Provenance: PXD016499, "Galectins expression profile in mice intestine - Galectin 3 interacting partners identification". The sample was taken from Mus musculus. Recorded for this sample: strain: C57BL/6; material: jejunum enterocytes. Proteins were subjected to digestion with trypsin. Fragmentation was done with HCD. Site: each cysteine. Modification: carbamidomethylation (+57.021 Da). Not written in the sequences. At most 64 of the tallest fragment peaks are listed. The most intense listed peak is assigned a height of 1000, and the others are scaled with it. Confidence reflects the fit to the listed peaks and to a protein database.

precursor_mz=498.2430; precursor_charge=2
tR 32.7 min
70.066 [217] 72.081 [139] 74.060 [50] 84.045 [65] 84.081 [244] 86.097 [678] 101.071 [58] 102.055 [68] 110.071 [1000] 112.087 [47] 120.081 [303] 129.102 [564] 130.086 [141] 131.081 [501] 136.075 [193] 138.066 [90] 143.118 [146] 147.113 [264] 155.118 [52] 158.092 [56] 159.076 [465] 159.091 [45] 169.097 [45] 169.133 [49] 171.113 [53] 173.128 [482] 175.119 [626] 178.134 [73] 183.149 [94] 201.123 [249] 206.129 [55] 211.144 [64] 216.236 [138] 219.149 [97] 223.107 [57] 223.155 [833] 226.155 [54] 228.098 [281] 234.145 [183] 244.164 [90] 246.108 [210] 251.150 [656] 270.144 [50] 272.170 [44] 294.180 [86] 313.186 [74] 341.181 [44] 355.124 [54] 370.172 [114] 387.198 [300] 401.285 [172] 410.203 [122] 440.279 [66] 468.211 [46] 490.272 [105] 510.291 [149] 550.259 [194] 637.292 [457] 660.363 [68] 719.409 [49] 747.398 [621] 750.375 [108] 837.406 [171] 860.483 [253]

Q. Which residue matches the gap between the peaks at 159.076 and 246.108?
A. Difference 87.032, in line with serine (S) (residue mass 87.032).

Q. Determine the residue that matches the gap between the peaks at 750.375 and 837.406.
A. The gap amounts to 87.031; the matching residue is serine (S) at residue mass 87.032.

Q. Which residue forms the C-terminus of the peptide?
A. Arginine [R].

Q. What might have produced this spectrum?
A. SASLSYPDR
How sure: 99%

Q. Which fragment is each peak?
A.
imm. L/I	86.097
y1	175.119
a2	131.081
b2	159.076
y5	637.292
y3	387.198
b3-18	228.098
imm. P	70.066
b3	246.108
y4	550.259
imm. Y	136.075
y7	837.406
y7-18(2+)	410.203
y3-17	370.172
y6	750.375
y1-17	158.092
imm. R-17	112.087
b4-18	341.181

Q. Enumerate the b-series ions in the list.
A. b2 and b3.